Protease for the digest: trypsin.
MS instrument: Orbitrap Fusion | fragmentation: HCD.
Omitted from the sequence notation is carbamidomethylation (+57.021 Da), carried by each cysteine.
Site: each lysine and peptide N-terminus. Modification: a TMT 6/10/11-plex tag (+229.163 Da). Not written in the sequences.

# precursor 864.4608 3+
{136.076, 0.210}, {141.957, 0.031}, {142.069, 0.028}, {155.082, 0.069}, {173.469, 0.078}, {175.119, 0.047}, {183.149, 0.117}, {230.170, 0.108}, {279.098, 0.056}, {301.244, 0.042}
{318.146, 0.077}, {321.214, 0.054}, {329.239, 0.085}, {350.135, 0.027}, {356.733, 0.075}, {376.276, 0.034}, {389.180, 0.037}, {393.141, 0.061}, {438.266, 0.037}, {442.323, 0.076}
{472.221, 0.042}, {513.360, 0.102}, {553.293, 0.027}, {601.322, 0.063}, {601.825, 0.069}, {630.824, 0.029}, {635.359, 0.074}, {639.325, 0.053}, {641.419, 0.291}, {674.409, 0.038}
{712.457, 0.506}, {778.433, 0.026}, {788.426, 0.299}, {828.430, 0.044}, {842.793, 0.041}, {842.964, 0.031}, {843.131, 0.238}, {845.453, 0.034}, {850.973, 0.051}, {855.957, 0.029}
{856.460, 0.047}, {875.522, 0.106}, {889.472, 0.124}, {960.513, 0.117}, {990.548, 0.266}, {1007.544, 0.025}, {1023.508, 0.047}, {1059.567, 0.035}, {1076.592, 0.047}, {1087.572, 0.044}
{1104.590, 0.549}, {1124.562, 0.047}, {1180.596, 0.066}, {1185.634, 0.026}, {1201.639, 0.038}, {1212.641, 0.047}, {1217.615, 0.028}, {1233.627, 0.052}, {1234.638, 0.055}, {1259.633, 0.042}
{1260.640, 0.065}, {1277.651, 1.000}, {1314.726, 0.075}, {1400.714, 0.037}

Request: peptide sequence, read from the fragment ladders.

The precursor sits at m/z 864.4608 with charge 3+, so the neutral mass is 2590.361 Da.

The y ions, taken from the C-terminus, build up from water plus a proton (19.018):
y1 175.119: +156.101 = R
y? 788.426: +613.307 = an unresolved gap
y? 889.472: +101.046 = T
y? 960.513: +71.041 = A
y? 1180.596: +220.083 = maybe G + Y; order not shown
y? 1277.651: +97.055 = P
From the last y ion to the intact peptide (MH+): 1313.72 = an unresolved gap

b-ion series, N-terminus onward, starting at 1.007 (a proton):
b1 329.239: +328.232 = V with the terminal +229.16
b2 442.323: +113.084 = L/I
b3 513.360: +71.037 = A
b4 641.419: +128.059 = Q
b5 712.457: +71.038 = A
b6 875.522: +163.065 = Y
b7 990.548: +115.026 = D
b8 1104.590: +114.042 = N
b9 1201.639: +97.049 = P
b10 1314.726: +113.087 = L/I

Putting the steps together: VLAQAYDNPLP[220.083 Da]AT[613.307 Da]R. This is not a full sequence. Leu and Ile weigh the same, so both are written L.

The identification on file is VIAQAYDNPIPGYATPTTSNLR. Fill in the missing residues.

Gap 220.083 -> GY (220.085)
Gap 613.307 -> PTTSNL (613.307)
Peptide mass: 2590.359 Da (calculated).

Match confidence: almost certain
Interpreted peaks: imm. Y (136.076), internal PG (155.082), y1 (175.119), cleaved tag (230.170), internal YD (279.098), a1 (301.244), internal PGY (318.146), b1 (329.239), internal AYD (350.135), internal PGYA (389.180), internal YDN (393.141), b2 (442.323), b3 (513.360), y12 2+ (639.325), b4 (641.419), b5 (712.457), y7 (788.426), b6 (875.522), y8 (889.472), y9 (960.513), b7 (990.548), a8 (1076.592), b8-NH3 (1087.572), b8 (1104.590), y11 (1180.596), b9 (1201.639), y12-H2O (1259.633), y12-H2O iso1 (1260.640), y12 (1277.651), b10 (1314.726)